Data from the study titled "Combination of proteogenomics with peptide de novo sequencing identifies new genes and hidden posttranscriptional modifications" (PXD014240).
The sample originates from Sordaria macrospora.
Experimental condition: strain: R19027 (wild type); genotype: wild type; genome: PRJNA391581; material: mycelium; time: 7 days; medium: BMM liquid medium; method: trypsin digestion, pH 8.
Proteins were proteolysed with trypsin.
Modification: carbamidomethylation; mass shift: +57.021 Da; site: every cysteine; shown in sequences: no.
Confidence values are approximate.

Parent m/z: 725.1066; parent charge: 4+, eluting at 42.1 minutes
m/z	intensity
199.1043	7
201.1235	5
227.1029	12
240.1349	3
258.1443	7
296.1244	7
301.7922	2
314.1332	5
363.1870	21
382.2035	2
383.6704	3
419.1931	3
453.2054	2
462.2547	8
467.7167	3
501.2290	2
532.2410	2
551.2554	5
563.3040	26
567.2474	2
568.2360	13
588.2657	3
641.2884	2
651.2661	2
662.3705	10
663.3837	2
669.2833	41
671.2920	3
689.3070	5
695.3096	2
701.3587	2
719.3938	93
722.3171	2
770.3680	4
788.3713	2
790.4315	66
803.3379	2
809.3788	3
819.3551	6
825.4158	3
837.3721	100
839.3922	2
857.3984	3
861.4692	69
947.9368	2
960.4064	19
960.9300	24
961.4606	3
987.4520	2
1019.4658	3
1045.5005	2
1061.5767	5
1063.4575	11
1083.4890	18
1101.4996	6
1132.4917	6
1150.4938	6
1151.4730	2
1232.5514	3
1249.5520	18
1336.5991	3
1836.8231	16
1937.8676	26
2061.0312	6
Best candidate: DLSHDTPAPESVSKDQETVAAGVTVSEK
Match confidence: 99%
Could also be: none
Theoretical neutral mass: 2896.3938 Da | Precursor mass error: +1.2 ppm | Share of listed intensity explained: 85% | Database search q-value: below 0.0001 | Residues whose order the peaks leave open: D1-H4, K14-E17, S26-K28
Annotation: 201.12 is a2, 227.10 is int PE, 258.14 is y2-H2O, 296.12 is int DTP-H2O, 314.13 is int DTP, 363.19 is y3, 383.67 is b7^2, 419.19 is b8^2, 453.21 is b4, 462.25 is y4, 467.72 is b9^2, 501.23 is int KDQE, 532.24 is b10^2, 563.30 is y5, 568.24 is b5, 641.29 is a6, 651.27 is b6-H2O, 662.37 is y6, 669.28 is b6, 719.39 is y7, 790.43 is y8, 809.38 is a8, 819.36 is b8-H2O, 837.37 is b8, 861.47 is y9, 960.93 is b18-NH3^2, 1045.50 is b20-H2O^2, 1061.58 is y11, 1063.46 is b10, 1132.49 is b11-H2O, 1150.49 is b11, 1249.55 is b12, 1336.60 is b13, 1836.82 is b17, 1937.87 is b18, 2061.03 is y20